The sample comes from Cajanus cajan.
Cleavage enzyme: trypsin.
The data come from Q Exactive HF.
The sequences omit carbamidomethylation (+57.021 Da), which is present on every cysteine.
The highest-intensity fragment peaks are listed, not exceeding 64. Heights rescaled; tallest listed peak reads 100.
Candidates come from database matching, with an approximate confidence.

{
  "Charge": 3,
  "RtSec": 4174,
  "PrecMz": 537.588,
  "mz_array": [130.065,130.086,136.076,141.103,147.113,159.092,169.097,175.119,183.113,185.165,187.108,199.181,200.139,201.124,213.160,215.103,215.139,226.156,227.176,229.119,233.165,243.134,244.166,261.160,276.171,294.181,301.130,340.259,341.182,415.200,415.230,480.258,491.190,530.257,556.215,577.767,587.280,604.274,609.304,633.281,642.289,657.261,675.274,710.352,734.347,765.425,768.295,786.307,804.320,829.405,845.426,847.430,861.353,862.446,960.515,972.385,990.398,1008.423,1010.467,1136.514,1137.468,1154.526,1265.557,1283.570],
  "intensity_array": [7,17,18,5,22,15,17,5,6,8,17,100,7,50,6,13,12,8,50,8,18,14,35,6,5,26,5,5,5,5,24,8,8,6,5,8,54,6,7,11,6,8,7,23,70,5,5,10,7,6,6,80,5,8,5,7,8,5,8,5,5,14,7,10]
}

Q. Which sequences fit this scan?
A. VDIEGSYHTEWFK (confidence 99%)

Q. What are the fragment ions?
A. 147.113 y1 +K; 294.181 y2 +F; 480.258 y3 +W; 609.304 y4 +E; 710.352 y5 +T; 1010.467 y7 +YH; 1154.526 y9 +GS; 577.767 y9++; 1283.570 y10 +E; 642.289 y10++; 215.103 b2 +VD; 130.086 y1-NH3; 276.171 y2-H2O; 829.405 y6-H2O; 415.200 y6-H2O++; 1136.514 y9-H2O; 1265.557 y10-H2O; 633.281 y10-H2O++; 187.108 a2; 136.076 immonium Y; 159.092 immonium W
Further peaks fit a co-eluting peptide: LIIFGDGNPK, charge 2, m/z 537.30; its peaks: 227.176 b2; 244.166 y2; 340.259 b3; 415.230 y4; 530.257 y5; 587.280 y6; 734.347 y7; 847.430 y8; 960.515 y9